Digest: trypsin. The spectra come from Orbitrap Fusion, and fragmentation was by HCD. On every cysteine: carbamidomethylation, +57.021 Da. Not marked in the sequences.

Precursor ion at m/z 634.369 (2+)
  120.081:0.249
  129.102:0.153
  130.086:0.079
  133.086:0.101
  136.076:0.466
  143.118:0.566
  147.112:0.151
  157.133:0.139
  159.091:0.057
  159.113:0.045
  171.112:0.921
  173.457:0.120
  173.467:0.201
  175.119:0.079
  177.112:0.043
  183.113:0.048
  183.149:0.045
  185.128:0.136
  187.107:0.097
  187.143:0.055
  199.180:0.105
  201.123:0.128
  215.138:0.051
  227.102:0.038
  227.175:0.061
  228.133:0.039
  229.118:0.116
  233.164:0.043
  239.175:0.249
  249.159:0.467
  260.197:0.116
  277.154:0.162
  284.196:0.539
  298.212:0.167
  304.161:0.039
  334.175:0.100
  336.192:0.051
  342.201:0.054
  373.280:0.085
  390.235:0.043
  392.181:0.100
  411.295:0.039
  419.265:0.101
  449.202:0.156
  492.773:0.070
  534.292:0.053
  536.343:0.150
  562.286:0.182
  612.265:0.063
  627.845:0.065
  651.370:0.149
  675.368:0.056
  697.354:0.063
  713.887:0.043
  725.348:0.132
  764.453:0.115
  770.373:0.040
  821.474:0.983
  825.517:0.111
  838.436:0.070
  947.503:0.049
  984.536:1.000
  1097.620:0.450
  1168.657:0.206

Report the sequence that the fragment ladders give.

The precursor at m/z 634.369 with charge 2+ has a neutral mass of 1266.723 Da.

From a start of water plus a proton (19.018), the y ions read from the C-terminal end:
y1 147.112: +128.094 = K
y2 260.197: +113.085 = L/I
y3 373.280: +113.083 = L/I
y4 536.343: +163.063 = Y
y5 651.370: +115.027 = D
y6 764.453: +113.083 = L/I
y7 821.474: +57.021 = G
y8 984.536: +163.062 = Y
y9 1097.620: +113.084 = L/I
y10 1168.657: +71.037 = A
Mass difference, last y ion to MH+: 99.07 = V

b-ion ladder, read starting at the N-terminus, from a single proton (1.007):
b2 171.112: +170.105 = a gap that may be A + V, or G + L/I (this step gives no order)
b3 284.196: +113.084 = L/I

Calculated mass 1266.722 Da; matched peptide VALYGIDYLIK. Caveat: nothing in these steps tells L from I.

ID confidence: very high, 99%
Identified fragments: {"y1-H2O": 129.102, "y1-NH3": 130.086, "Imm-Y": 136.076, "a2": 143.118, "y1": 147.112, "int(AL-CO)": 157.133, "b2": 171.112, "int(AL)": 185.128, "int(LI-CO)": 199.180, "int(ID-CO)": 201.123, "int(LI)": 227.175, "int(ID)": 229.118, "int(LY-CO)": 249.159, "y2": 260.197, "int(LY)": 277.154, "b3": 284.196, "int(LYG)": 334.175, "y3": 373.280, "int(YLI)": 390.235, "int(IDY)": 392.181, "int(YGID)": 449.202, "y8++": 492.773, "y4": 536.343, "y5": 651.370, "y6": 764.453, "y7": 821.474, "y8": 984.536, "y9": 1097.620, "y10": 1168.657}